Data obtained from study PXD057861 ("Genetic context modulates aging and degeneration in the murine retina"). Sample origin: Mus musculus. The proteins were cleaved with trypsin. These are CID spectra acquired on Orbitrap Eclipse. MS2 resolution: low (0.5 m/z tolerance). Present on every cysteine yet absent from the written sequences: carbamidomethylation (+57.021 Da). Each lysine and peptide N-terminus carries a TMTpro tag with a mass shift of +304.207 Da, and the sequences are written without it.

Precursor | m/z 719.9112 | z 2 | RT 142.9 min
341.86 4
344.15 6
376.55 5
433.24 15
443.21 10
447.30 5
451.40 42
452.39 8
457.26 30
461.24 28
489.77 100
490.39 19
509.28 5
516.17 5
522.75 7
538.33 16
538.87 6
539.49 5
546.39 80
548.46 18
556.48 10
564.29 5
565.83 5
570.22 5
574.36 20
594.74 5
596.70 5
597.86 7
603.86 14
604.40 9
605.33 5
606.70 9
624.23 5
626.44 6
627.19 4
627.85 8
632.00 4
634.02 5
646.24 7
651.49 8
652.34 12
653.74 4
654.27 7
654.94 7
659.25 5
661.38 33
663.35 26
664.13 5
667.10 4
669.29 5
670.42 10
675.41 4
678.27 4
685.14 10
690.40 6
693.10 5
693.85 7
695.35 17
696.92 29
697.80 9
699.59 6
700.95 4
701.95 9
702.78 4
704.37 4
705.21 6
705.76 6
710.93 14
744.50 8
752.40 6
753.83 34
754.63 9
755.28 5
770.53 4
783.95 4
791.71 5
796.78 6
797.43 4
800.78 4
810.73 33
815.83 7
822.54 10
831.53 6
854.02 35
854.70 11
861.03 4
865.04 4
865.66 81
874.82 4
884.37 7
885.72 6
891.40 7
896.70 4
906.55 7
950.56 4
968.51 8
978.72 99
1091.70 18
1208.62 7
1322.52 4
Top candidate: AATFGLILDDV
Confidence in the match: 0.99
Modified residues: only the fixed ones
Calculated monoisotopic mass: 1437.8040 Da
Error: +2.7 ppm
Share of listed intensity explained: 25%
Measured neutral mass: 1437.808 Da
Peptide ends: one end was not made by the enzyme
Order not shown by the fragments: A1-A2, D9-V11
Peak labels:
* 443.21 = y4-H2O
* 447.30 = b2
* 461.24 = y4
* 548.46 = b3
* 574.36 = y5
* 695.35 = b4
* 710.93 = parent-H2O++
* 744.50 = y7
* 752.40 = b5
* 865.66 = b6
* 978.72 = b7
* 1091.70 = b8